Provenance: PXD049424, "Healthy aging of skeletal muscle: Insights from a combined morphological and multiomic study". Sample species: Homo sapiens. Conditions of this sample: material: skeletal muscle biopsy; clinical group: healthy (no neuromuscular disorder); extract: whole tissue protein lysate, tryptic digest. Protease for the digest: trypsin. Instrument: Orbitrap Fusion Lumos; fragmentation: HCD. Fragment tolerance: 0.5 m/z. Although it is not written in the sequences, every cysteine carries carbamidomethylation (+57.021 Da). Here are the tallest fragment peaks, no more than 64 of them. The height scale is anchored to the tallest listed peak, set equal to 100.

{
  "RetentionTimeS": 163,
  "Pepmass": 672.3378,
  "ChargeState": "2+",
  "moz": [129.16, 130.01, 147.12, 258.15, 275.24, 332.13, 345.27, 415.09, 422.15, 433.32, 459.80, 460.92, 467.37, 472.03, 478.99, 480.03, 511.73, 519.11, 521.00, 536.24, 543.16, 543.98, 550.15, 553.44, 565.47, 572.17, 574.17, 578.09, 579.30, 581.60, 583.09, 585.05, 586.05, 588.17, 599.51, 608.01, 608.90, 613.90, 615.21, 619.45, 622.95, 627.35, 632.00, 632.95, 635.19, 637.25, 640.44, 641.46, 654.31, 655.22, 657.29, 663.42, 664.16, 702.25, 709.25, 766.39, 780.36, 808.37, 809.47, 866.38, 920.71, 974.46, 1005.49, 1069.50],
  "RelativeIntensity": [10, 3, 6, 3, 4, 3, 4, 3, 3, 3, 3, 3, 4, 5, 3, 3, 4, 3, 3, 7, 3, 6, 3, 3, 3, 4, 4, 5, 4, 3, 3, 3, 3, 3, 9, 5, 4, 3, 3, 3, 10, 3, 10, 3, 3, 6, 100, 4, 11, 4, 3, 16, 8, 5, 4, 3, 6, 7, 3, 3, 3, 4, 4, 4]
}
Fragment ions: [(147.12, "y1"), (275.24, "y2"), (332.13, "y3"), (536.24, "y5"), (766.39, "y7"), (422.15, "b3"), (709.25, "b6"), (808.37, "b7"), (1069.50, "b10"), (599.51, "b11(2+)"), (258.15, "y2-NH3"), (129.16, "a1"), (663.42, "p-H2O(2+)"), (664.16, "p-NH3(2+)"), (809.47, "b7 iso1")]
Top candidate: RHQGVMVGM[Oxidation]GQK (prob. 0.99)
Modifications: oxidation on M9; Formula: C54H94N20O16S2; Theoretical neutral mass: 1342.6598 Da; Error: +0.9 ppm; Explained intensity: 24%; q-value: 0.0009; Precursor neutral mass: 1342.661 Da; Cleavage: one end was not made by the enzyme